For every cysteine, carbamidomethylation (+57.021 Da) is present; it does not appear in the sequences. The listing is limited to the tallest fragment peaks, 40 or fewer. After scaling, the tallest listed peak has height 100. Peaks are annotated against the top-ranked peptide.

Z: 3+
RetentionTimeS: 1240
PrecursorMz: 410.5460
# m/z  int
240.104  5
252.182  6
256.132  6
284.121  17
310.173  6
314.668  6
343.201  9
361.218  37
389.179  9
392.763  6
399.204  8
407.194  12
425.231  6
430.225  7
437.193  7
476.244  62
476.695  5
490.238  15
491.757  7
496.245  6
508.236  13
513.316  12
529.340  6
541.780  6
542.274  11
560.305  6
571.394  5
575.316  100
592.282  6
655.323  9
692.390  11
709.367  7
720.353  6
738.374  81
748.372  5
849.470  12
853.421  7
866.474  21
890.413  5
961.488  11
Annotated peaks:
361.218 → y3 +SVR
476.244 → y4 +D
575.316 → y5 +V
738.374 → y6 +Y
866.474 → y7 +K
541.780 → y9^2 +TD
425.231 → y7-NH3^2
407.194 → DKY internal
508.236 → TDKY internal
Assignment: FTDKYVDSVR
Estimated confidence: 99%
Modifications: none
Elemental formula: C55H84N14O18
Matched intensity: 58%
Cleavages seen: 6 of 9
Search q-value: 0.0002
Neutral mass: 1228.616 Da
Order not shown by the fragments: T2-D3, S8-R10

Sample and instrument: The sample analysed here came from Flavobacterium johnsoniae. Digestion: trypsin. Tandem mass spectra were obtained on timsTOF Pro.